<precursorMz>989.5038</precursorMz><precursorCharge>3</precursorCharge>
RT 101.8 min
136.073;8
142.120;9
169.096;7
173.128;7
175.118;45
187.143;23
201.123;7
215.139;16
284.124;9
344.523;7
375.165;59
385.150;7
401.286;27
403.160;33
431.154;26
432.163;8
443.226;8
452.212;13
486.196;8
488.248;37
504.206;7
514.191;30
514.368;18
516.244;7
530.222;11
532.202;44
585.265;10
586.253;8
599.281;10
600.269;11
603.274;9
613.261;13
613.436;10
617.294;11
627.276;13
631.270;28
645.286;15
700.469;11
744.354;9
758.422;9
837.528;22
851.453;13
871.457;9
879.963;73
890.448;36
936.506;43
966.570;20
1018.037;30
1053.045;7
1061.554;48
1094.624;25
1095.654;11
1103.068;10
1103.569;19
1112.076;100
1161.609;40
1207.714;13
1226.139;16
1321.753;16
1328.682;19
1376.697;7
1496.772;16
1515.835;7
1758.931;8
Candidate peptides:
1. LTN(-nh3)GFEVTSYIGGEGHNLQEHSVILIR, likely
Fragment assignments: 136.073 is immonium Y; 173.128 is VT-28 internal; 175.118 is y1; 187.143 is a2; 201.123 is VT internal; 215.139 is b2; 401.286 is y3; 403.160 is TN(-nh3)GF internal; 431.154 is N(-nh3)GFE internal; 488.248 is a5; 514.368 is y4; 516.244 is b5; 613.436 is y5; 617.294 is a6; 627.276 is b6-18; 645.286 is b6; 700.469 is y6; 744.354 is b7; 758.422 is y13^2+; 837.528 is y7; 851.453 is y15^2+; 871.457 is y16-17^2+; 879.963 is y16^2+; 936.506 is y17^2+; 966.570 is y8; 1018.037 is y18^2+; 1053.045 is y19-17^2+; 1061.554 is y19^2+; 1094.624 is y9; 1103.068 is y20-18^2+; 1103.569 is y20-17^2+; 1112.076 is y20^2+; 1161.609 is y21^2+; 1207.714 is y10; 1226.139 is y22^2+; 1321.753 is y11; 1515.835 is y13; 1758.931 is y16

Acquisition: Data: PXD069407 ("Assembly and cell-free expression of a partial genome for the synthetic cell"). Sample conditions: material: cell-free expression reaction (PURE system); time: 16 h at 37 °C; extract: tryptic digest. The sample was digested using trypsin. Spectra from Q Exactive.